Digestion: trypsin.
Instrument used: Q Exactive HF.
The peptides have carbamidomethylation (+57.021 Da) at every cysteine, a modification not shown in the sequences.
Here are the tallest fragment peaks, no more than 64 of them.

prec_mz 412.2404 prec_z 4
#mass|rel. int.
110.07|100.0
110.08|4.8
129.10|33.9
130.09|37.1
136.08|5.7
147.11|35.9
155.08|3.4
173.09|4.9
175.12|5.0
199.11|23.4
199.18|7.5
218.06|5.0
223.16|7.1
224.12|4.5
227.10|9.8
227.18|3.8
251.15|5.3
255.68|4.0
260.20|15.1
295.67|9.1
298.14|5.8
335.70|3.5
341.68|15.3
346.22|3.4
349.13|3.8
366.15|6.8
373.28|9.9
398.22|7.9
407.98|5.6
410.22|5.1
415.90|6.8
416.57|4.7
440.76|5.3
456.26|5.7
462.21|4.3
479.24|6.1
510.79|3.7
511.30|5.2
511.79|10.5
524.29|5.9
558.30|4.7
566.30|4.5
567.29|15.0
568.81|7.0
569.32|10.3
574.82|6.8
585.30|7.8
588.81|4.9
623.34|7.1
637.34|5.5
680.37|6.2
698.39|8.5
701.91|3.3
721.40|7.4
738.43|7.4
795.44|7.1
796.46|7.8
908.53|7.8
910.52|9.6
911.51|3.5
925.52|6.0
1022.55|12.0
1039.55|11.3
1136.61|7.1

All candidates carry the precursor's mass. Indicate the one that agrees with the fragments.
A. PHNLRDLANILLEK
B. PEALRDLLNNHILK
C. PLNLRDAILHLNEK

The answer is PEALRDLLNNHILK, option B.

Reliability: 99%
Interpreted peaks: 110.07 [H immonium], 129.10 [y1-H2O], 130.09 [y1-NH3], 147.11 [y1], 199.11 [a2], 199.18 [internal-LL-CO], 223.16 [internal-HI-CO], 227.10 [b2], 227.18 [internal-LL], 251.15 [internal-HI], 255.68 [y4 2+], 260.20 [y2], 298.14 [b3], 341.68 [b6 2+], 366.15 [internal-NNH], 373.28 [y3], 398.22 [b7 2+], 407.98 [p-NH3 4+], 456.26 [internal-ALRD], 479.24 [internal-LNNH], 511.79 [b9 2+], 568.81 [b10 2+], 637.34 [b11 2+], 701.91 [y12-NH3 2+], 721.40 [y6-NH3], 738.43 [y6], 795.44 [b7], 908.53 [b8], 1136.61 [b10]